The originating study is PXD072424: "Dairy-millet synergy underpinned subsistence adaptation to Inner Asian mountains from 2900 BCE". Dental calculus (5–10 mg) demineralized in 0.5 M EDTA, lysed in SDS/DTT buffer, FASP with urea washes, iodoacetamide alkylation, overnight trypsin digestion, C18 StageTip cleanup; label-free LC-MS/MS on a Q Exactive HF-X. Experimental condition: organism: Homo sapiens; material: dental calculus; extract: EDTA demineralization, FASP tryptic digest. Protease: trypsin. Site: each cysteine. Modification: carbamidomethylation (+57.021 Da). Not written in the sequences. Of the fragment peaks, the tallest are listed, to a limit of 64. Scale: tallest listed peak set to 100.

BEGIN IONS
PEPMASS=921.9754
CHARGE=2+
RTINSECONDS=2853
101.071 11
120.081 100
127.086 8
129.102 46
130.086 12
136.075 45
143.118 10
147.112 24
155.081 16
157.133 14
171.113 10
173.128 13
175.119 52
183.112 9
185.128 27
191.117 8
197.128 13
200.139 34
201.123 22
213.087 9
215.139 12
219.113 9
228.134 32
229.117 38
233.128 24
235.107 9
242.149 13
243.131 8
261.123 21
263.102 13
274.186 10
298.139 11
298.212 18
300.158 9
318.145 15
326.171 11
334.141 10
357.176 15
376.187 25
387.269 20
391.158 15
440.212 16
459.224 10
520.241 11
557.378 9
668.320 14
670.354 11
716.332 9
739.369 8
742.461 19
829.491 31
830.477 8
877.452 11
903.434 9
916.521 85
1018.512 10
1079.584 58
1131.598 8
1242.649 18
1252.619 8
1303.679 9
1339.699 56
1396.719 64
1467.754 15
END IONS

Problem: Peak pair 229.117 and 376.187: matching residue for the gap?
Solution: They sit 147.070 apart, and that matches phenylalanine (F) (residue mass 147.068).

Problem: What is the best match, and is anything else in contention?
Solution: IDFAGPYYSSGQAVLVR
Est. probability: 99%

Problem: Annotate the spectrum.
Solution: y1 at 175.119, y2 at 274.186, y3 at 387.269, y5 at 557.378, y7 at 742.461, y8 at 829.491, y9 at 916.521, y10 at 1079.584, y11 at 1242.649, y12 at 1339.699, y12²⁺ at 670.354, y13 at 1396.719, y14 at 1467.754, b2 at 229.117, b3 at 376.187, a2 at 201.123, int. GP-CO at 127.086, int. AV-CO at 143.118, int. GP at 155.081, int. AV at 171.113, int. FA-CO at 191.117, int. FA at 219.113, int. PY-CO at 233.128, int. DF-CO at 235.107, int. PY at 261.123, int. DF at 263.102, int. GPY at 318.145, int. DFA at 334.141, int. DFAG at 391.158, immonium Q at 101.071, immonium F at 120.081, immonium Y at 136.075

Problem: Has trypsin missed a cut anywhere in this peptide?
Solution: No.

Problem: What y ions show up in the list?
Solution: y1, y2, y3, y5, y7, y8, y9, y10, y11, y12, y13 and y14.

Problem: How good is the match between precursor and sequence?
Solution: The mass error is +2.7 ppm, as the calculated m/z is 921.9729.

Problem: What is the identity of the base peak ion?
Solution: m/z 120.081 is immonium F: the immonium ion of phenylalanine.